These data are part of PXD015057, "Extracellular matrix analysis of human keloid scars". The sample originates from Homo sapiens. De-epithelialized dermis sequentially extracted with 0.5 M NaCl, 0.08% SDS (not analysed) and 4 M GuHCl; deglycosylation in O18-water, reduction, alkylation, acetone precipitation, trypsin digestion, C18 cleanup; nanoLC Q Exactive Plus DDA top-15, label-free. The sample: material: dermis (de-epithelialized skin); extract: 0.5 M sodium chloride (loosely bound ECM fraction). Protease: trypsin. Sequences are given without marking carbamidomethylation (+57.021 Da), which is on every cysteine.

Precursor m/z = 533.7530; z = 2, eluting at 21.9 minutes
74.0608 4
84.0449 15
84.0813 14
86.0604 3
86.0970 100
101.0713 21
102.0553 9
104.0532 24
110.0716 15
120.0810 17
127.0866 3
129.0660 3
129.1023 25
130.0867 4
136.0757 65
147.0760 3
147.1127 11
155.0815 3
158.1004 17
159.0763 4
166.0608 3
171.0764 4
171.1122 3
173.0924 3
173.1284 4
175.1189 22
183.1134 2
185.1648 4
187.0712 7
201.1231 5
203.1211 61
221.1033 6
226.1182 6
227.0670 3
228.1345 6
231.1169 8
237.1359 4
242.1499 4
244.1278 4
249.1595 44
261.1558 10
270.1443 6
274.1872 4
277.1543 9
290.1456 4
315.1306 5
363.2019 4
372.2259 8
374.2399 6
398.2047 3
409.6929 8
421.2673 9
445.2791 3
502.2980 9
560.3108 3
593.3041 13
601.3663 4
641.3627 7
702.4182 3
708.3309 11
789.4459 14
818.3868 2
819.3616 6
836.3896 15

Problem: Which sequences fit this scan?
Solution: {"MVQDGDFVR": "99%"}

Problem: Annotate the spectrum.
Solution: 175.1189 [y1], 274.1872 [y2], 593.3041 [y5], 708.3309 [y6], 836.3896 [y7], 231.1169 [b2], 818.3868 [y7-H2O], 819.3616 [y7-NH3], 409.6929 [y7-H2O(2+)], 203.1211 [a2], 84.0449 [imm(Q-NH3)], 101.0713 [imm(Q)], 104.0532 [imm(M)], 120.0810 [imm(F)]